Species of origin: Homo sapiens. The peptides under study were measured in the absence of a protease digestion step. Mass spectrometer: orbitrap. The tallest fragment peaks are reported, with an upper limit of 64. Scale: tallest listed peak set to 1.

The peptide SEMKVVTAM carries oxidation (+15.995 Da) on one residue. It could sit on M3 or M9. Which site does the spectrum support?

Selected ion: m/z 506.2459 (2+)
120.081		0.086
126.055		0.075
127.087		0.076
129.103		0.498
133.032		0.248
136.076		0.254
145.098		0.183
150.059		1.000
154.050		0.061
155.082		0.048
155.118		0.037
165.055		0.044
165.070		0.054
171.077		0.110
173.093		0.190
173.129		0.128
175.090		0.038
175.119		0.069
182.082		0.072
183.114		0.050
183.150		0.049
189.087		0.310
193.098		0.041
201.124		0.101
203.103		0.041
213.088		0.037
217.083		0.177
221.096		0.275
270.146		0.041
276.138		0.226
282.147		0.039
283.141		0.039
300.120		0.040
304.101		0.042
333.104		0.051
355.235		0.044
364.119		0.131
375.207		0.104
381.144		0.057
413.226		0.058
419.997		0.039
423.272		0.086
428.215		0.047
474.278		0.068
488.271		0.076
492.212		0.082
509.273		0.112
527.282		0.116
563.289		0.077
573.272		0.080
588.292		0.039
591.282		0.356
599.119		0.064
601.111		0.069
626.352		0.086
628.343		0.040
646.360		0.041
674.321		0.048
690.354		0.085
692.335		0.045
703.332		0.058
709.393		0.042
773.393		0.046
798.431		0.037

Site: M3. Peptide: SEM[Oxidation]KVVTAM. y1 at 150.059, y2 at 221.096 and b5 at 591.282 will fit M3 but will not fit M9.

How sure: 99%
Assigned peaks: {"y1": 150.059, "b5": 591.282, "a2": 189.087, "y2": 221.096, "b2": 217.083, "b3": 364.119, "b5-CH4SO": 527.282, "internal M[Oxidation]KV": 375.207, "b6-CH4SO": 626.352, "b6": 690.354, "b4": 492.212, "b5-H2O": 573.272, "a5": 563.289, "internal M[Oxidation]KVV": 474.278, "b4-CH4SO": 428.215, "b7-H2O": 773.393, "b3-CH4SO": 300.120}